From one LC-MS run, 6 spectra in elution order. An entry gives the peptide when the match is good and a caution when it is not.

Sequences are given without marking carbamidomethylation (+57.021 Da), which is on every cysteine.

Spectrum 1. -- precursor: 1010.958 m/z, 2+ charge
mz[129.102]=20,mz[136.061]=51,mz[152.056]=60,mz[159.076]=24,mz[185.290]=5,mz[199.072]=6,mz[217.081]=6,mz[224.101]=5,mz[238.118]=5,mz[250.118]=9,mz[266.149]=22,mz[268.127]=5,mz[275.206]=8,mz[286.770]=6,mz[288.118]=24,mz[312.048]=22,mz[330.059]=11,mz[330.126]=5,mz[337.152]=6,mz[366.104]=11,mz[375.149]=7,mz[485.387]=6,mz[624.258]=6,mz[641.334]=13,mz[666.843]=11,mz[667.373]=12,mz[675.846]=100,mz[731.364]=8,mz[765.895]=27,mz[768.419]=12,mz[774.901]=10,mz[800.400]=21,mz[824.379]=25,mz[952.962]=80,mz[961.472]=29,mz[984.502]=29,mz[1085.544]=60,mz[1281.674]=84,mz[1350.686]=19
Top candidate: SAESPTS(+79.97)PVTSETGSTFKK [0.98]
Theoretical neutral mass: 2019.9038 Da
Bond coverage: 9 of 18
Precursor neutral mass: 2019.901 Da
Fragment annotation: y1-H2O (129.102), b2 (159.076), internal ES-H2O (199.072), internal ES (217.081), y2 (275.206), b3 (288.118), internal PTS(+79.97) (366.104), b4 (375.149), y12²⁺ (641.334), y6 (667.373), y13-H3PO4²⁺ (675.846), y7 (768.419), y15-H3PO4²⁺ (774.901), y9 (984.502), y10 (1085.544), y12 (1281.674), y13-H3PO4 (1350.686)

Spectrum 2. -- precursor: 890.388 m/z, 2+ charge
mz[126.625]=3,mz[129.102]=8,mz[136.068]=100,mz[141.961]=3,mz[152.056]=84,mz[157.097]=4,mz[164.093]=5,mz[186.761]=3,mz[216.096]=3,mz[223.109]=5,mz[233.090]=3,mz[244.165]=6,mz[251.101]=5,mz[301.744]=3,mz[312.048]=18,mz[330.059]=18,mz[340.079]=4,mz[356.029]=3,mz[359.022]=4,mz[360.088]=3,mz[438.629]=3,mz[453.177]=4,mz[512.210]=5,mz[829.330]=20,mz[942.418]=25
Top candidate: GVYSSTNELTTDST(+79.97)PK [0.60] / GVYSSTNELTTDS(+79.97)TPK [0.30]
Localization is not certain.
Precursor neutral mass: 1778.761 Da
Fragment annotation (first sequence): a2 (129.102), b2 (157.097), y2 (244.165), y4 (512.210), y7 (829.330), y8 (942.418)

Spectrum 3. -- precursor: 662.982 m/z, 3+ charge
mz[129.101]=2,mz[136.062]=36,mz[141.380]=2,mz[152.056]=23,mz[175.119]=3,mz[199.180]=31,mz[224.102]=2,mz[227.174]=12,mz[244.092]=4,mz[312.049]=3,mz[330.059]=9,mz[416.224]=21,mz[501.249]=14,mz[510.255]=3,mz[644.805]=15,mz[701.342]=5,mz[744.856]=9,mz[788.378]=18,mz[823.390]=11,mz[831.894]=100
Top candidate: LLSSSLTADCSLRS(+79.97)PSGR [0.60] / LLSSSLTADCS(+79.97)LRSPSGR [0.15] / LLSSSLT(+79.97)ADCSLRSPSGR [0.10] / something unlisted [0.15]
Localization is not certain.
Precursor neutral mass: 1985.924 Da
Fragment annotation (first sequence): y1 (175.119), a2 (199.180), b2 (227.174), y4 (416.224), y9-H3PO4²⁺ (501.249), y12-H3PO4²⁺ (644.805), y13-H3PO4²⁺ (701.342), y14-H3PO4²⁺ (744.856), y15-H3PO4²⁺ (788.378), y16-H3PO4²⁺ (831.894)

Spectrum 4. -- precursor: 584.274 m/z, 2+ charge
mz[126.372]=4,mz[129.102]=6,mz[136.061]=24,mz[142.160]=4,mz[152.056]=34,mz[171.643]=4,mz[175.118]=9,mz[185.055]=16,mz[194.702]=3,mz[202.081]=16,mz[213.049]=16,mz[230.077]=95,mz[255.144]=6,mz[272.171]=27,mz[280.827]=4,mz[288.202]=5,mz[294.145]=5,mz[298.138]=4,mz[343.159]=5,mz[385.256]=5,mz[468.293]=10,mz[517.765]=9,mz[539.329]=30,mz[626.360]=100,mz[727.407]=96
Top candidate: DNLTSAT(+79.97)LPR [0.95]
Theoretical neutral mass: 1166.5333 Da
Bond coverage: 5 of 9
Precursor neutral mass: 1166.533 Da
Fragment annotation: y1 (175.118), a2 (202.081), b2-NH3 (213.049), b2 (230.077), y2-NH3 (255.144), y2 (272.171), b3 (343.159), y3 (385.256), y4-H3PO4 (468.293), y5-H3PO4 (539.329), y6-H3PO4 (626.360), y7-H3PO4 (727.407)

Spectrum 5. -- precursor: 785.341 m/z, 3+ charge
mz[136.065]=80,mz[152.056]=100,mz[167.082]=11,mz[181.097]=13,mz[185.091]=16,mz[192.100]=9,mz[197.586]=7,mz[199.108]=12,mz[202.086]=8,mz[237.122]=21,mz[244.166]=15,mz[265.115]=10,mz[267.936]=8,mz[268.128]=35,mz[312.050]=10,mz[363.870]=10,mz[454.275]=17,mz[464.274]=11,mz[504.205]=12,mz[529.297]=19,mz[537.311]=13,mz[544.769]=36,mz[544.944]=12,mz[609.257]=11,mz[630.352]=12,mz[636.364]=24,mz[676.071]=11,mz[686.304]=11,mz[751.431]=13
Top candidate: YTPTSPSYSPSS(+79.97)PEYTPTSPK [0.30] / YTPTSPSYS(+79.97)PSSPEYTPTSPK [0.15] / YTPTS(+79.97)PSYSPSSPEYTPTSPK [0.10] / YTPTSPSYSPSSPEY(+79.97)TPTSPK [0.10] / something unlisted [0.35]
Localization is not certain.
Precursor neutral mass: 2353.001 Da
Fragment annotation (first sequence): a2 (237.122), y2 (244.166), b2 (265.115), y5 (529.297), y10-H3PO4²⁺ (544.769), y6 (630.352)

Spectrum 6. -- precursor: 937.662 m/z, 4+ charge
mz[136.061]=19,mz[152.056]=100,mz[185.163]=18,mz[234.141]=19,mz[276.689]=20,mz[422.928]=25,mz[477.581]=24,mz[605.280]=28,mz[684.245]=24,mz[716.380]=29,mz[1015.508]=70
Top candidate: no confident match
Precursor neutral mass: 3746.619 Da

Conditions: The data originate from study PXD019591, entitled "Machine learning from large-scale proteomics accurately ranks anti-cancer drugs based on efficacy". Sample origin: Homo sapiens. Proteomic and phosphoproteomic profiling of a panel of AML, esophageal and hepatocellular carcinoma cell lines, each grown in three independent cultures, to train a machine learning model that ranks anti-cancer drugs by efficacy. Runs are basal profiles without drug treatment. Proteolysis: trypsin. MS/MS acquired on Q Exactive Plus.